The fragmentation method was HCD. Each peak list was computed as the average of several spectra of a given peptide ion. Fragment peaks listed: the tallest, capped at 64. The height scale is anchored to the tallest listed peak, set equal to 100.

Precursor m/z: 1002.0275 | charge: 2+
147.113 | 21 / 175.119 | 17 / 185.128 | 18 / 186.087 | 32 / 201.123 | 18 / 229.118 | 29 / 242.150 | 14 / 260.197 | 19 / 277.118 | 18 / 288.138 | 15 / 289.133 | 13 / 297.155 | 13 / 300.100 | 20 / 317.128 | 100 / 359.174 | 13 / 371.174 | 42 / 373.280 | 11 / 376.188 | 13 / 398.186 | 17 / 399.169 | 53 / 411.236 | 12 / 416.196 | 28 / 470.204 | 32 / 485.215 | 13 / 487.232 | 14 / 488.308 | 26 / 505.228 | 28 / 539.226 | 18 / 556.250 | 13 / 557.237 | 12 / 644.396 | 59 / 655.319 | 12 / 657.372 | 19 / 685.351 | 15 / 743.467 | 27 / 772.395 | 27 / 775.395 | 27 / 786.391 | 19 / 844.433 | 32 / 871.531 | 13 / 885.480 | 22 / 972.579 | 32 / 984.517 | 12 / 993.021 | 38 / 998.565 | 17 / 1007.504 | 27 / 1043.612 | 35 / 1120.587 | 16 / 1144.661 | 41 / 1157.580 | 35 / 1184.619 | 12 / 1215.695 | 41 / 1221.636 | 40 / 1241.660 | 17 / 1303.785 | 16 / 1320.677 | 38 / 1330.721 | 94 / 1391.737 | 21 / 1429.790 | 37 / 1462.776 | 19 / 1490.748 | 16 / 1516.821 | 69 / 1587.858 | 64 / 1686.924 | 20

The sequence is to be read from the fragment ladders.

The precursor at m/z 1002.0275, charge 2+, has a neutral mass of 2002.040 Da.

Stepping through the y ions from the C-terminus, beginning from water plus a proton (19.018):
y1 147.113: +128.095 = K
y2 260.197: +113.084 = L/I
y3 373.280: +113.083 = L/I
y4 488.308: +115.028 = D
y(n) 644.396: +156.088 = a mass that would fit R, or G + V
y(n) 743.467: +99.071 = V
y(n) 871.531: +128.064 = Q
y(n) 972.579: +101.048 = T
y(n) 1043.612: +71.033 = A
y(n) 1144.661: +101.049 = T
y(n) 1215.695: +71.034 = A
y(n) 1330.721: +115.026 = D
y(n) 1429.790: +99.069 = V
y(n) 1516.821: +87.031 = S
y(n) 1587.858: +71.037 = A
y(n) 1686.924: +99.066 = V
Last y ion to MH+: 316.12 = residues not identified by this step

b ladder, starting at 1.007 for a proton, read from the N-terminus:
b2 186.087: +185.080 = a mass that would fit A + N, or G + Q
b3 317.128: +131.041 = M
b4 416.196: +99.068 = V
b5 487.232: +71.036 = A

Together the steps give [185.080]MVASVDATATQV[156.088]DLLK, with each open stretch written as its mass. Mass does not tell L from I, so L stands for either.

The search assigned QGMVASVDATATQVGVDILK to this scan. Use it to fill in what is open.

185.080: QG, 185.080 by calculation
156.088: GV, 156.090 by calculation
Whole peptide: calculated 2002.040 Da, measured 2002.040.

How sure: 0.99
Assigned peaks: {"147.113": "y1", "260.197": "y2", "373.280": "y3", "488.308": "y4", "644.396": "y6", "743.467": "y7", "871.531": "y8", "972.579": "y9", "1043.612": "y10", "1144.661": "y11", "1215.695": "y12", "1330.721": "y13", "1429.790": "y14", "1516.821": "y15", "1587.858": "y16", "1686.924": "y17", "186.087": "b2", "317.128": "b3", "416.196": "b4", "487.232": "b5", "300.100": "b3-NH3", "398.186": "b4-H2O", "399.169": "b4-NH3", "470.204": "b5-NH3", "556.250": "b6-H2O", "557.237": "b6-NH3", "655.319": "b7-H2O", "289.133": "a3", "993.021": "precursor-H2O^2", "201.123": "internal DI-CO", "229.118": "internal DI", "288.138": "internal GMV", "359.174": "internal GMVA"}